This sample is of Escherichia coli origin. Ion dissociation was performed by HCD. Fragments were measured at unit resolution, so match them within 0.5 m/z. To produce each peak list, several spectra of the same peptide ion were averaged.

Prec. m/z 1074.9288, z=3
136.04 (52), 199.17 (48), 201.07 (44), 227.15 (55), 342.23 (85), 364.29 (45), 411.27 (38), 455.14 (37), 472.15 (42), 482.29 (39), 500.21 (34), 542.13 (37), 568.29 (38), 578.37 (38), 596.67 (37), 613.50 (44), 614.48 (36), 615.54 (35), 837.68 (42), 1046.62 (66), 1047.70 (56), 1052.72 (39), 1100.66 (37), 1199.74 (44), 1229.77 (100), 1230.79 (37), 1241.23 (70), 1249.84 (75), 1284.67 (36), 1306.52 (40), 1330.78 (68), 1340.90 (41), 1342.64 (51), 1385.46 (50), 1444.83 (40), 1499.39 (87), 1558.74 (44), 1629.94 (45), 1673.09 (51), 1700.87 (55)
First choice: IIDLSAIQDEVILVAADLTPSETAQLN(+0.98)LKK (90%)
PTMs: deamidation on N27; Calculated mass: 3221.7646 Da; Protein's organism: Escherichia coli; Residues the ladder does not order: S5-A6, I7-V14, D17-L18, P20-K30
Fragment annotation:
a2 199.17
b2 227.15
b3 342.23
b4 455.14
b6 613.50
y11 1229.77
y11 13C 1230.79
y12 1330.78
y14 1558.74
y15 1629.94
y16 1700.87